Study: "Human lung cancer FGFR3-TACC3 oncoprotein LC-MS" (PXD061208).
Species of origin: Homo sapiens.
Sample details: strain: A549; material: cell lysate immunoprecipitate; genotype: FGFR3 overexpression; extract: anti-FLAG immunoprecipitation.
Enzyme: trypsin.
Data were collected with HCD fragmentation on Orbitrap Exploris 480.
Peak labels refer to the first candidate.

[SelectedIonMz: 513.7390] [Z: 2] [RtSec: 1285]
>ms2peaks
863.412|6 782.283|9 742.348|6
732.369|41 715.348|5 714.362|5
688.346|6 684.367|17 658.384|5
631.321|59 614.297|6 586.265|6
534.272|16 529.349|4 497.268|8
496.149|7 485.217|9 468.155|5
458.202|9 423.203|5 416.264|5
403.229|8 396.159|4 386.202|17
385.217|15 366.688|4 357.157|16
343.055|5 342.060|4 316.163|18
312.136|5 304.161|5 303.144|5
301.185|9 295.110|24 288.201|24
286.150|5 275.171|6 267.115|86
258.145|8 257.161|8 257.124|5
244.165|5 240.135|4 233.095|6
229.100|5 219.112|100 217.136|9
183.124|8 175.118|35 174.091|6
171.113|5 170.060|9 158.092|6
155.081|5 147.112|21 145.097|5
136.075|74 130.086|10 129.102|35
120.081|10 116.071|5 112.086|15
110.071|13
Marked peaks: 147.112 is y1 | 275.171 is y2 | 403.229 is y3 | 534.272 is y4 | 631.321 is y5 | 316.163 is y5++ | 732.369 is y6 | 366.688 is y6++ | 863.412 is y7 | 295.110 is b2 | 396.159 is b3 | 129.102 is y1-H2O | 130.086 is y1-NH3 | 257.161 is y2-H2O | 258.145 is y2-NH3 | 385.217 is y3-H2O | 386.202 is y3-NH3 | 614.297 is y5-NH3 | 714.362 is y6-H2O | 715.348 is y6-NH3 | 423.203 is y7-H2O++ | 267.115 is a2 | 229.100 is int(PM) | 233.095 is int(MT) | 257.124 is int(QQ) | 357.157 is int(PMQ) | 458.202 is int(TPMQ) | 485.217 is int(PMQQ) | 136.075 is imm Y
Candidates, best first: {"YMTPMQQK": "99%"}
Mods: none
Elemental formula: C44H71N11O13S2
Theoretical neutral mass: 1025.4674 Da
Precursor error: -3.9 ppm
Intensity explained: 58%
Backbone bonds with an ion: 7 of 7
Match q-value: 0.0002
Protein: Protein polybromo-1 (PBRM1, Q86U86)
Residues: 654-661
Order not shown by the fragments: none